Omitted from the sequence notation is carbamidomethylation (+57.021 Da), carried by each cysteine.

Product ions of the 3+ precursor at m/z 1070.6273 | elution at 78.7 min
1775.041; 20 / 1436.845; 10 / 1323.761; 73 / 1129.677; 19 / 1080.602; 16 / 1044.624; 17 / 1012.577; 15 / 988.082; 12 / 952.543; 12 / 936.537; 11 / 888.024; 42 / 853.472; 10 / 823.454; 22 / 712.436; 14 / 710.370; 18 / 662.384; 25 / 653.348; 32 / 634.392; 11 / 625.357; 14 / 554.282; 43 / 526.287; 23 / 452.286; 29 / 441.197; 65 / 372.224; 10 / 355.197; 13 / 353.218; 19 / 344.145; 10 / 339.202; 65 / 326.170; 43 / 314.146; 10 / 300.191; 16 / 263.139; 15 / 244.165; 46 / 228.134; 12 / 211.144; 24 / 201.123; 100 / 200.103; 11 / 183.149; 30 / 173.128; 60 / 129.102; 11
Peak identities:
* 244.165 = y2
* 372.224 = y3
* 712.436 = y7
* 1012.577 = y10
* 1323.761 = y13
* 662.384 = y13^2
* 1436.845 = y14
* 1775.041 = y17
* 888.024 = y17^2
* 988.082 = y19^2
* 1044.624 = y20^2
* 1129.677 = y22^2
* 201.123 = b2
* 300.191 = b3
* 625.357 = b6
* 853.472 = b8
* 952.543 = b9
* 129.102 = y1-H2O
* 355.197 = y3-NH3
* 173.128 = a2
* 183.149 = internal PL-CO
* 211.144 = internal PL
* 228.134 = internal VQ
* 326.170 = internal PLD
* 339.202 = internal PLQ
* 344.145 = internal LDD
* 441.197 = internal PLDD
* 452.286 = internal LPLQ
* 554.282 = internal PLDDL
* 653.348 = internal PLDDLV
Rank 1: SLVPLDDLVGIISLPLQIPTLGKDGALVQPK (90%)
PTMs: none | Calculated mass: 3208.8687 Da | Cleavages seen: 14 of 30 | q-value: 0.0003 | From protein: Ryanodine receptor 1 (Ryr1, E9PZQ0) | Order taken from the database: S1-L2, P4-D6, D7-L8, G10-I11, S13-L14, P15-Q17, P19-L21, G22-D24, G25-V28, P30-K31

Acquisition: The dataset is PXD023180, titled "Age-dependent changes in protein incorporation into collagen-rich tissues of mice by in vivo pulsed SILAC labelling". The sample originates from Mus musculus. The sample: treatment: pulsed SILAC heavy lysine diet. Proteins were subjected to digestion with trypsin. Fragmentation used: HCD.